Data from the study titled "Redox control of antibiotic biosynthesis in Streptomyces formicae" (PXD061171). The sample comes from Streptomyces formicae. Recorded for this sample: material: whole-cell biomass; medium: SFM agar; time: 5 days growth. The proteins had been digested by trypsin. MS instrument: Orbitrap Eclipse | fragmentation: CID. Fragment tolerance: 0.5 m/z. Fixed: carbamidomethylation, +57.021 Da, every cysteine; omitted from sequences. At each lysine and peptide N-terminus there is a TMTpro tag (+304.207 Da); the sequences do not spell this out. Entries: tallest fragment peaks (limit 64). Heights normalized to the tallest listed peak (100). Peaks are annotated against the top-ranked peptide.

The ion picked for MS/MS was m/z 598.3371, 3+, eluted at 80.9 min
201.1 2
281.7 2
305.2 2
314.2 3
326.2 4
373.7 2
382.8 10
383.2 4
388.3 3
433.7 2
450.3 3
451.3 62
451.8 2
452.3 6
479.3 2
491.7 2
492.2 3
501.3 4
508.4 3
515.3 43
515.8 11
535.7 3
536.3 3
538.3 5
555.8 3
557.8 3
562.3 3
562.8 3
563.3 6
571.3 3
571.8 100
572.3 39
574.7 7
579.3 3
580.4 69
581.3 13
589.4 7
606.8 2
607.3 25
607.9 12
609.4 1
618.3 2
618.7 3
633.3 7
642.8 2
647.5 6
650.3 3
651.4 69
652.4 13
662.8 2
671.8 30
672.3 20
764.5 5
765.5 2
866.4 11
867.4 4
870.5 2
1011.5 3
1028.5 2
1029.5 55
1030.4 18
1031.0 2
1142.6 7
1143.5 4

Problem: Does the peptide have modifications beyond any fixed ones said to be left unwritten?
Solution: No.

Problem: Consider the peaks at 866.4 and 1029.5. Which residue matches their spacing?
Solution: Gap 163.1: tyrosine (Y), residue mass 163.1.

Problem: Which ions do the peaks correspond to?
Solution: {"y3++": 326.2, "y4++": 382.8, "b5++": 433.7, "y1": 451.3, "b6++": 515.3, "b7-H2O++": 562.8, "b7++": 571.8, "y2": 580.4, "y2 M+1": 581.3, "b8++": 607.3, "y3-H2O": 633.3, "y3": 651.4, "y3 M+1": 652.4, "b9++": 671.8, "y4": 764.5, "y4 M+1": 765.5, "b5": 866.4, "b5 M+1": 867.4, "b6-H2O": 1011.5, "b6": 1029.5, "b6 M+1": 1030.4, "b7": 1142.6, "b7 M+1": 1143.5}

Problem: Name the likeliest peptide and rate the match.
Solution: LFEDGYIAEK
Certainty: almost certain, 99%